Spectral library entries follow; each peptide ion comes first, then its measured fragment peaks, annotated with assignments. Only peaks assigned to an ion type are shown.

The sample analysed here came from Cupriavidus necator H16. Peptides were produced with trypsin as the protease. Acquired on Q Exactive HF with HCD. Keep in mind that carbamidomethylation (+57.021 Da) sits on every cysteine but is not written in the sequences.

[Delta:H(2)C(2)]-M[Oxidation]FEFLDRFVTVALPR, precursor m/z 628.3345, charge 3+
173.129  7 = int(VT-CO); 174.059  5 = b1; 175.119  8 = y1; 183.113  3 = int(VT-H2O)
201.124  5 = int(VT); 255.145  12 = y2-NH3; 257.128  9 = b2-CH4SO; 272.172  9 = y2
282.182  3 = int(ALP); 293.132  48 = a2; 321.127  20 = b2; 385.256  8 = y3
386.171  9 = b3-CH4SO; 422.174  6 = a3; 450.170  15 = b3; 456.293  28 = y4
491.228  5 = b7²⁺; 529.827  23 = y9²⁺; 555.361  17 = y5; 564.763  5 = b8²⁺
587.341  16 = y10²⁺; 597.237  3 = b4; 607.002  67 = parent-CH4SO³⁺; 643.883  35 = y11²⁺
656.409  42 = y6; 708.409  4 = y12-H2O²⁺; 717.417  87 = y12²⁺; 755.477  6 = y7
772.934  15 = y13-H2O²⁺; 773.434  20 = y13-H2O²⁺ iso1; 781.938  100 = y13²⁺; 855.472  25 = y14²⁺
902.547  6 = y8; 1128.516  4 = b8
Confidence in the match: fairly confident, 90%

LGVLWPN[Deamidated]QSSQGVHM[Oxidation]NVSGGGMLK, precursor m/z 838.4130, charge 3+
260.197  4 = y2; 270.181  51 = b3; 272.176  8 = int(LW-CO); 285.156  4 = int(QGV)
300.171  13 = int(LW); 341.146  4 = int(PN[Deamidated]Q); 355.270  14 = a4; 383.266  15 = b4
456.261  16 = int(GVLW); 541.350  17 = a5; 562.302  4 = y6; 569.345  16 = b5
802.880  5 = y16²⁺; 826.399  4 = b15²⁺; 834.916  4 = y17-CH4SO²⁺; 858.395  8 = y17-NH3²⁺
862.447  4 = y9; 866.908  7 = y17²⁺; 892.422  7 = y18-CH4SO²⁺; 924.424  14 = y18²⁺
940.951  51 = y19-CH4SO²⁺; 945.482  4 = y10-CH4SO; 963.945  14 = y19-H2O²⁺; 972.950  100 = y19²⁺
1009.479  5 = y10; 1033.989  7 = y20-CH4SO²⁺; 1056.991  5 = y20-H2O²⁺; 1065.989  11 = y20²⁺
1082.546  5 = y11-CH4SO; 1146.542  8 = y11; 1302.634  5 = y13
Confidence in the match: confident, 98%

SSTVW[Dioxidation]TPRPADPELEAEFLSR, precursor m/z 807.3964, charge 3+
173.129  28 = int(TV-CO); 175.072  15 = b2; 175.119  18 = y1; 183.113  13 = int(TV-H2O)
201.123  27 = int(TV); 227.103  15 = int(PE); 258.108  67 = b3-H2O; 262.151  11 = y2
276.119  16 = b3; 353.182  29 = y6-NH3²⁺; 357.177  23 = b4-H2O; 375.235  10 = y3
419.192  9 = int(TVW[Dioxidation]); 522.303  32 = y4; 537.274  21 = int(PRPAD); 595.807  18 = y10²⁺
651.348  23 = y5; 722.383  61 = y6; 851.425  64 = y7; 863.941  86 = y15²⁺
914.465  61 = y16²⁺; 964.509  44 = y8; 1014.988  79 = y17-NH3²⁺; 1023.500  90 = y17²⁺
1073.034  71 = y18²⁺; 1093.558  12 = y9; 1123.561  34 = y19²⁺; 1190.605  100 = y10
1230.575  31 = b11; 1456.672  15 = b13
Confidence in the match: fairly confident, 90%